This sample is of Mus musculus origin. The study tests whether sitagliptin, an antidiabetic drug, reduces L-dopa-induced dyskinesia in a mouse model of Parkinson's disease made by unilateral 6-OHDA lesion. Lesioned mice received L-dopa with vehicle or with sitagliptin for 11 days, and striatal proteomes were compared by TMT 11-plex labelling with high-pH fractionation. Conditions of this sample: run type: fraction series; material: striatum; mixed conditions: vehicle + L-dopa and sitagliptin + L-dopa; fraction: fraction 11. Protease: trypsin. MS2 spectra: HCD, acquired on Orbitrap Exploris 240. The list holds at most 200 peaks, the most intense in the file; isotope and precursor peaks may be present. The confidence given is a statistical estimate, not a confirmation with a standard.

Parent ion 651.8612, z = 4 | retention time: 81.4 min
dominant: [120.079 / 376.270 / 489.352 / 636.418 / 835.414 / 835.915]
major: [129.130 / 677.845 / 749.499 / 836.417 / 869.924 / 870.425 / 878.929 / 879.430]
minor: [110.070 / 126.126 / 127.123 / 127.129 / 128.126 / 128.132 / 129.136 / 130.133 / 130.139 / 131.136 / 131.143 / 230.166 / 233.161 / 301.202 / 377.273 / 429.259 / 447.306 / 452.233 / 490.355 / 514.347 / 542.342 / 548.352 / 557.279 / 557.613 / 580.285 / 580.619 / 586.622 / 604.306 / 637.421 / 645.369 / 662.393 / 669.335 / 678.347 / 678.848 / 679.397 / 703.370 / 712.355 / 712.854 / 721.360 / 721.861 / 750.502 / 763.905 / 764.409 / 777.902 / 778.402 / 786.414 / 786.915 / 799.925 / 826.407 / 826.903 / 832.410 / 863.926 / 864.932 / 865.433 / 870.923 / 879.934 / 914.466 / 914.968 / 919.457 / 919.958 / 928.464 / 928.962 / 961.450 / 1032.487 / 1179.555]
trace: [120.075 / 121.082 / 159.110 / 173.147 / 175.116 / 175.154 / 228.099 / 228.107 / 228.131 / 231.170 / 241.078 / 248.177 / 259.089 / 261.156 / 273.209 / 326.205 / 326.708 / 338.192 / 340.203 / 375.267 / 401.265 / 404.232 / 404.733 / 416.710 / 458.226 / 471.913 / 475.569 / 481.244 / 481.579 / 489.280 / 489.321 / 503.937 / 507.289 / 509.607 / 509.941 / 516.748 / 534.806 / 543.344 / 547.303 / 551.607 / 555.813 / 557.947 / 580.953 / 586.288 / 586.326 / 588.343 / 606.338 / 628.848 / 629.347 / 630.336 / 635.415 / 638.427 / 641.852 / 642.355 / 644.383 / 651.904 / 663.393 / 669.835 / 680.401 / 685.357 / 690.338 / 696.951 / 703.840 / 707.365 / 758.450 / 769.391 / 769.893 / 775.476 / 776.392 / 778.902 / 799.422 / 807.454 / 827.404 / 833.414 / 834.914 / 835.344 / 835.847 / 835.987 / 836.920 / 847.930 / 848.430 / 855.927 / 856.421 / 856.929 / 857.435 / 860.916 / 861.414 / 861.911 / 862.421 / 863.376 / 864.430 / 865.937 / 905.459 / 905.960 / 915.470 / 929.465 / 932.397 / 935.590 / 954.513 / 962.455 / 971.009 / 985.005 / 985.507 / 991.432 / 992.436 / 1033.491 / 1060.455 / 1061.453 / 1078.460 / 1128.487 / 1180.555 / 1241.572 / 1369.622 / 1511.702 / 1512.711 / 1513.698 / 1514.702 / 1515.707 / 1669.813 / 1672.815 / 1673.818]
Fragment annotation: 376.270 [y1] | 489.352 [y2] | 636.418 [y3] | 749.499 [y4] | 935.590 [y6] | 301.202 [b1] | 429.259 [b2] | 542.342 [b3] | 679.397 [b4] | 340.203 [b4(2+)] | 807.454 [b5] | 404.232 [b5(2+)] | 555.813 [b7(2+)] | 677.845 [b9(2+)] | 452.233 [b9(3+)] | 721.360 [b10(2+)] | 481.244 [b10(3+)] | 777.902 [b11(2+)] | 1669.813 [b12] | 835.414 [b12(2+)] | 557.279 [b12(3+)] | 878.929 [b13(2+)] | 586.288 [b13(3+)] | 928.464 [b14(2+)] | 985.005 [b15(2+)] | 954.513 [y14-H2O(2+)] | 547.303 [b7-NH3(2+)] | 669.335 [b9-NH3(2+)] | 712.355 [b10-H2O(2+)] | 712.854 [b10-NH3(2+)] | 769.391 [b11-NH3(2+)] | 826.407 [b12-H2O(2+)] | 826.903 [b12-NH3(2+)] | 869.924 [b13-H2O(2+)] | 919.457 [b14-H2O(2+)] | 273.209 [a1] | 401.265 [a2] | 514.347 [a3] | 233.161 [internal LF-CO] | 261.156 [internal LF] | 110.070 [immonium H] | 120.079 [immonium F] | 230.166 [intact tag] | 126.126 [reporter] | 127.123 [reporter] | 127.129 [reporter] | 128.126 [reporter] | 128.132 [reporter] | 129.130 [reporter] | 129.136 [reporter] | 130.133 [reporter] | 130.139 [reporter] | 131.136 [reporter] | 131.143 [reporter] | 121.082 [immonium F M+1] | 231.170 [intact tag M+1] | 377.273 [y1 M+1] | 404.733 [b5(2+) M+1] | 481.579 [b10(3+) M+1] | 490.355 [y2 M+1] | 543.344 [b3 M+1] | 557.613 [b12(3+) M+1] | 557.947 [b12(3+) M+2] | 586.622 [b13(3+) M+1] | 637.421 [y3 M+1] | 638.427 [y3 M+2] | 669.835 [b9-NH3(2+) M+1] | 678.347 [b9(2+) M+1] | 678.848 [b9(2+) M+2] | 680.401 [b4 M+1] | 721.861 [b10(2+) M+1] | 750.502 [y4 M+1] | 769.893 [b11-NH3(2+) M+1] | 778.402 [b11(2+) M+1] | 778.902 [b11(2+) M+2] | 827.404 [b12-NH3(2+) M+1] | 835.915 [b12(2+) M+1] | 836.417 [b12(2+) M+2] | 836.920 [b12(2+) M+3] | 870.425 [b13-H2O(2+) M+1] | 870.923 [b13-H2O(2+) M+2] | 879.430 [b13(2+) M+1] | 879.934 [b13(2+) M+2] | 919.958 [b14-H2O(2+) M+1] | 928.962 [b14(2+) M+1] | 929.465 [b14(2+) M+2] | 985.507 [b15(2+) M+1]
Peptide call: (+229.16)-AQIHQFREDSLDSVLFLK(+229.16) [confident, 99%]
Mods: a TMT 6/10/11-plex tag on the N-terminus and a TMT 6/10/11-plex tag on K18 | Chemical formula: C113[13C]8H192N28[15N]2O33 | Calculated monoisotopic mass: 2603.4477 Da | Error: -12.3 ppm | Explained intensity: 76% | Backbone bonds with an ion: 15 of 17 | Observed mass: 2603.416 Da